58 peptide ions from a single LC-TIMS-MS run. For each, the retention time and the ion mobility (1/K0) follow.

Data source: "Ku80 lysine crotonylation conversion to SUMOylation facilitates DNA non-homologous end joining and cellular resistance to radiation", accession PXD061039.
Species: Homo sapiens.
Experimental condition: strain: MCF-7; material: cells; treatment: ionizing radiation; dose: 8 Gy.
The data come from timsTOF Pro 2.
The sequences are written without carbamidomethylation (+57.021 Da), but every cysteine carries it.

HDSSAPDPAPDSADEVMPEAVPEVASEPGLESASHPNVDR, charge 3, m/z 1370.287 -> 1/K0 1.129, RT 49.5 min
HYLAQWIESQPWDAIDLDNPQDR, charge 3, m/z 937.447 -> 1/K0 0.992, RT 76.7 min
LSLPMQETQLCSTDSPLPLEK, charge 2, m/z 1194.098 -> 1/K0 1.297, RT 65.6 min
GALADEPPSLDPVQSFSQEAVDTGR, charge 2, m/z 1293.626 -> 1/K0 1.324, RT 62.3 min
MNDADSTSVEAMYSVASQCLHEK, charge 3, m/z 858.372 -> 1/K0 1.103, RT 53.9 min
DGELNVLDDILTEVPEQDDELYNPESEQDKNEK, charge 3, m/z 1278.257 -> 1/K0 1.159, RT 81.9 min
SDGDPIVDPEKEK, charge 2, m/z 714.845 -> 1/K0 0.985, RT 10.7 min
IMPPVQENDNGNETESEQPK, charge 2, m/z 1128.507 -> 1/K0 1.200, RT 18.5 min
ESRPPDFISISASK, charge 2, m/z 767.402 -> 1/K0 1.043, RT 29.7 min
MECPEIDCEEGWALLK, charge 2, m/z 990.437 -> 1/K0 1.170, RT 62.4 min
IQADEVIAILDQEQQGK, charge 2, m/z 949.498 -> 1/K0 1.144, RT 66.1 min
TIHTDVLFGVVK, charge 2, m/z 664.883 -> 1/K0 0.991, RT 42.3 min
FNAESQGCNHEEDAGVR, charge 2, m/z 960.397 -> 1/K0 1.115, RT 6.7 min
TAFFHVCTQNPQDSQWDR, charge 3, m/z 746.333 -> 1/K0 0.905, RT 36.6 min
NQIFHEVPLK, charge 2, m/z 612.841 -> 1/K0 0.977, RT 24.4 min
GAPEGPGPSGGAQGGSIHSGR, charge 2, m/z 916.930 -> 1/K0 1.087, RT 6.0 min
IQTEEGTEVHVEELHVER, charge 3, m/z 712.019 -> 1/K0 0.963, RT 23.7 min
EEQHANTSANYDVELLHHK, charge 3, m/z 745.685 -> 1/K0 0.969, RT 13.5 min
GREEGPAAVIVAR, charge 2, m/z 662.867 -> 1/K0 0.966, RT 15.0 min
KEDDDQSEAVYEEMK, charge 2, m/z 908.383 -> 1/K0 1.093, RT 15.9 min
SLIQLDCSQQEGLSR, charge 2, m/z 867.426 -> 1/K0 1.071, RT 37.2 min
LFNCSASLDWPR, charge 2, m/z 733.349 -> 1/K0 1.062, RT 49.4 min
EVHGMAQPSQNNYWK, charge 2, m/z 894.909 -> 1/K0 1.096, RT 16.5 min
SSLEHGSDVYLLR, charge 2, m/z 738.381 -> 1/K0 1.043, RT 26.2 min
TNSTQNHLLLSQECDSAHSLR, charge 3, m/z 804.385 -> 1/K0 1.063, RT 18.0 min
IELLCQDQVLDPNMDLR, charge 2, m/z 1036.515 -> 1/K0 1.208, RT 65.7 min
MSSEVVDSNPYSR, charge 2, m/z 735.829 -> 1/K0 1.010, RT 17.6 min
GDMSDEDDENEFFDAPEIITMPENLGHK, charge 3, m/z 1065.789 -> 1/K0 1.035, RT 76.6 min
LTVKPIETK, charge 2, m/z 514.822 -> 1/K0 0.917, RT 9.1 min
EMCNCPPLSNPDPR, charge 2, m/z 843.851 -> 1/K0 1.036, RT 19.3 min
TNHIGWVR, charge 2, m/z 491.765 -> 1/K0 0.834, RT 8.7 min
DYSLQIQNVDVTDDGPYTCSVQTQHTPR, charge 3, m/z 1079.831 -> 1/K0 1.162, RT 49.9 min
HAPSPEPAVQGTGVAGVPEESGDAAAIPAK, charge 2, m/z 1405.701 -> 1/K0 1.333, RT 33.6 min
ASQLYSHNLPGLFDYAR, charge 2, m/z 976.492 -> 1/K0 1.227, RT 51.2 min
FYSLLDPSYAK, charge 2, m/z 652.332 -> 1/K0 0.999, RT 49.2 min
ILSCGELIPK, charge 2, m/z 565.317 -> 1/K0 0.916, RT 33.7 min
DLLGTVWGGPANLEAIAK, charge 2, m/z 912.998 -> 1/K0 1.170, RT 79.9 min
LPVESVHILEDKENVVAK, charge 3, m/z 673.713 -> 1/K0 0.957, RT 35.2 min
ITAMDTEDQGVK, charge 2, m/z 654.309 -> 1/K0 0.956, RT 12.1 min
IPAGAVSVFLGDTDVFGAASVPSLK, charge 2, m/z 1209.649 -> 1/K0 1.309, RT 82.7 min
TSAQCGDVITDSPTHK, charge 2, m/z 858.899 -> 1/K0 1.083, RT 7.9 min
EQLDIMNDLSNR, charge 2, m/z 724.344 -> 1/K0 1.006, RT 44.5 min
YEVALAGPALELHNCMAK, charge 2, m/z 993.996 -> 1/K0 1.273, RT 47.8 min
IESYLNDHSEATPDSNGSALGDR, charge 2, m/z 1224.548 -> 1/K0 1.244, RT 24.6 min
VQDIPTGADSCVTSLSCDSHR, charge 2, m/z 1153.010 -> 1/K0 1.221, RT 28.4 min
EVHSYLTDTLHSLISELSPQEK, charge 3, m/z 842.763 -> 1/K0 0.978, RT 80.4 min
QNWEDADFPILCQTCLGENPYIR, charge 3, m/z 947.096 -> 1/K0 1.012, RT 78.0 min
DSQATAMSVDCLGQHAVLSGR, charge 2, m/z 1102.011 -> 1/K0 1.346, RT 39.4 min
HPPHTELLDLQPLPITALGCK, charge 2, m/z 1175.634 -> 1/K0 1.302, RT 62.1 min
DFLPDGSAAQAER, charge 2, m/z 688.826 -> 1/K0 0.970, RT 28.2 min
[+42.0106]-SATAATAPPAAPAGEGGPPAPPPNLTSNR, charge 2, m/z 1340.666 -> 1/K0 1.336, RT 42.8 min
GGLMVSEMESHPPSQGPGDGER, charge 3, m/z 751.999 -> 1/K0 0.904, RT 25.4 min
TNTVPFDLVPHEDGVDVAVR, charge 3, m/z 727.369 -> 1/K0 0.896, RT 57.8 min
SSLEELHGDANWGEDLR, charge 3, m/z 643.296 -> 1/K0 0.865, RT 38.5 min
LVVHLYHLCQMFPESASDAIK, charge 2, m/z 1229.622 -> 1/K0 1.350, RT 56.5 min
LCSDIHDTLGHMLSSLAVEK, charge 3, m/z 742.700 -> 1/K0 0.936, RT 64.8 min
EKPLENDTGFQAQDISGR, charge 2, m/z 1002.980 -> 1/K0 1.162, RT 23.7 min
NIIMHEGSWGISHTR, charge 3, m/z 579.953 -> 1/K0 0.868, RT 22.6 min